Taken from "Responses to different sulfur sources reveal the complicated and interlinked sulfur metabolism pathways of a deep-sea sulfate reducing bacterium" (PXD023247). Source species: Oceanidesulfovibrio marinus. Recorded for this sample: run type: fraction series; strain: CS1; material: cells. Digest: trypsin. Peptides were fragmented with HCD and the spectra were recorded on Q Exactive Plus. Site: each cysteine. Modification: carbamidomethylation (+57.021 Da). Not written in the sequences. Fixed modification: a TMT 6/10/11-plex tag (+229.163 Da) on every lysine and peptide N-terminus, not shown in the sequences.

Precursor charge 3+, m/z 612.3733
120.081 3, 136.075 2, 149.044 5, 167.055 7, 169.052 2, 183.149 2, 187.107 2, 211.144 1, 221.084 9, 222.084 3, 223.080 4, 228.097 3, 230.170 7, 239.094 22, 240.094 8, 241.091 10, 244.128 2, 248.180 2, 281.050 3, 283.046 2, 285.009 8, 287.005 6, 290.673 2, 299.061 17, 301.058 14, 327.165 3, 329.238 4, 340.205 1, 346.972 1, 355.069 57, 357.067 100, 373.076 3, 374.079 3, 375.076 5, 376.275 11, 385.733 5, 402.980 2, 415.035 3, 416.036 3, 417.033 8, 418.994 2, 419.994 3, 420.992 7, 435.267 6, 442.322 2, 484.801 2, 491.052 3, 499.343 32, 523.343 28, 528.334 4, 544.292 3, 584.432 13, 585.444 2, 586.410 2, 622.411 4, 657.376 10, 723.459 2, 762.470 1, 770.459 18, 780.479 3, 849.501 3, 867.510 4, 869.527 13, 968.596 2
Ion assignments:
mz,ion
376.28,y1
523.34,y2
622.41,y3
723.46,y4
780.48,y5
867.51,y6
544.29,b3
657.38,b4
770.46,b5
869.53,b6
968.60,b7
762.47,y5-H2O
849.50,y6-H2O
244.13,internal VSG
120.08,immonium F
230.17,tag ion
Putative peptide: QADLLVVSGTVFK
Confidence: very strong
Could also be: none found
PTMs: only the fixed ones
Intensity explained: 22%
Cleavages seen: 10 of 12
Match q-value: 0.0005
Organism: Oceanidesulfovibrio marinus
Neutral mass: 1834.098 Da
Residues the ladder does not order: Q1-D3